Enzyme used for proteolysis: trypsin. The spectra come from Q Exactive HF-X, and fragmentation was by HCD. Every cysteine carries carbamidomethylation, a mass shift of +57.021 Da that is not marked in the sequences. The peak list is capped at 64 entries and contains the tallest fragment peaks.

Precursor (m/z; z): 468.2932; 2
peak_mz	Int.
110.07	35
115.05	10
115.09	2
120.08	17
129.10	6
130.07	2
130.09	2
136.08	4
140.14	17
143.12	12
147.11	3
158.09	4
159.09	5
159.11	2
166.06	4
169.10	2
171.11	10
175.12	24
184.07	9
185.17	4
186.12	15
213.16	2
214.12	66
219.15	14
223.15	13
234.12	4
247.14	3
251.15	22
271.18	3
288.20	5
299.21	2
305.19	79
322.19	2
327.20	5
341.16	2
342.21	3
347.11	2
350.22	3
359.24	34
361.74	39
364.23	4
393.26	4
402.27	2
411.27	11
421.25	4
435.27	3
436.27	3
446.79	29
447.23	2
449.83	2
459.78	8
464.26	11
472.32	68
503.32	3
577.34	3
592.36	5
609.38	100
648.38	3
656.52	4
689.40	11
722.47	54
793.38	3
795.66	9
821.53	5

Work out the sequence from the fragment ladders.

Charge 2+ and m/z 468.2932 put the neutral mass of the precursor at 934.572 Da.

y ions in order from the C-terminus, measured from water plus a proton (19.018):
y1 175.12: +156.10 = R
y2 288.20: +113.08 = L/I
y3 359.24: +71.04 = A
y4 472.32: +113.08 = L/I
y5 609.38: +137.06 = H
y6 722.47: +113.09 = L/I
y7 821.53: +99.06 = V
Intact peptide (MH+) less the final y ion: 114.05 = a mass that would fit N, or G + G

The b series goes from the N-terminus, and its starting value is a proton (1.007):
b 115.05: +114.04 = a mass that would fit N, or G + G
b 214.12: +99.07 = V
b 327.20: +113.08 = L/I
b 464.26: +137.06 = H
b 577.34: +113.08 = L/I
b 648.38: +71.04 = A
Last b ion to MH+ minus water: 269.19 = a mass that would fit L/I + R

These steps get as far as <gap 114.04>VLHLALR, leaving the gaps open. L = Leu or Ile.

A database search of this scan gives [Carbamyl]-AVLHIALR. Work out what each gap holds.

- [Carbamyl]-A: calculated 114.043, observed 114.04
Whole peptide: calculated 934.571 Da, measured 934.572.

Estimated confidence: probable, 85%
Marked peaks:
y5 609.38
y5^2 305.19
y4 472.32
b2 214.12
y6 722.47
y6^2 361.74
imm H 110.07
y3 359.24
y1 175.12
int. LH 251.15
a2 186.12
int. LH-CO 223.15
y7^2 411.27
b4 464.26
b1 115.05
parent-NH3^2 459.78
b3 327.20
y7 821.53
y2 288.20
y5-NH3 592.36
int. LHI 364.23
int. VL-CO 185.17
y1-NH3 158.09
int. VLH 350.22
int. LHIA 435.27
b6 648.38
y3-NH3 342.21
b5 577.34
y2-NH3 271.18
a4 436.27
int. HIA 322.19
a3 299.21
int. VL 213.16